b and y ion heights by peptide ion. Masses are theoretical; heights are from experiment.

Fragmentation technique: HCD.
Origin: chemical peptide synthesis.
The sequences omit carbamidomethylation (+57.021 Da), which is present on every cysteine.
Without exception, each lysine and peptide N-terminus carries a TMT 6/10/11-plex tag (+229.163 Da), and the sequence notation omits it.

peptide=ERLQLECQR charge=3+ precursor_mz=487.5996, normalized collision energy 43
```text
'175.119' '100' (y1+)
'232.108' '1' (y3++)
'258.161' '41' (b2++)
'303.178' '22' (y2+)
'314.703' '6' (b3++)
'359.213' '31' (b1+)
'378.732' '39' (b4++)
'435.274' '22' (b5++)
'463.208' '67' (y3+)
'499.795' '56' (b6++)
'515.314' '4' (b2+)
'551.793' '9' (y8++)
'579.811' '9' (b7++)
'592.251' '55' (y4+)
'628.398' '20' (b3+)
'643.840' '9' (b8++)
'705.335' '34' (y5+)
'756.457' '3' (b4+)
'833.393' '11' (y6+)
'869.541' '2' (b5+)
'946.477' '9' (y7+)
'998.583' '2' (b6+)
```

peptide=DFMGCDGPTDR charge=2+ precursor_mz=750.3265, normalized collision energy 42
```text
'175.119' '92' (y1+)
'290.146' '7' (y2+)
'345.197' '71' (b1+)
'391.194' '2' (y3+)
'488.246' '8' (y4+)
'492.266' '35' (b2+)
'545.268' '100' (y5+)
'623.306' '21' (b3+)
'660.295' '1' (y6+)
'680.328' '13' (b4+)
'840.358' '5' (b5+)
'877.347' '4' (y8+)
'955.385' '17' (b6+)
'1008.387' '2' (y9+)
'1012.407' '6' (b7+)
'1155.456' '6' (y10+)
```

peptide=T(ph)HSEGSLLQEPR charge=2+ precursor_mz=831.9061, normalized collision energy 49
```text
'175.119' '48' (y1+)
'272.172' '100' (y2+)
'401.214' '2' (y3+)
'411.184' '6' (b1+)
'454.689' '1' (b6++)
'529.273' '3' (y4+)
'642.357' '3' (y5+)
'755.441' '2' (y6+)
'842.473' '1' (y7+)
'899.495' '7' (y8+)
'1028.537' '3' (y9+)
'1115.569' '5' (y10+)
'1252.628' '2' (y11+)
```

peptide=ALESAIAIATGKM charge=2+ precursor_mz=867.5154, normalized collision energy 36
```text
'301.207' '100' (b1+)
'414.291' '43' (b2+)
'507.316' '17' (y2+)
'543.334' '81' (b3+)
'564.338' '44' (y3+)
'630.366' '50' (b4+)
'665.385' '53' (y4+)
'701.403' '93' (b5+)
'736.422' '64' (y5+)
'792.990' '17' (b12++)
'814.487' '54' (b6+)
'849.507' '32' (y6+)
'885.524' '72' (b7+)
'920.544' '37' (y7+)
'998.608' '28' (b8+)
'1033.628' '17' (y8+)
'1069.646' '13' (b9+)
'1191.697' '8' (y10+)
```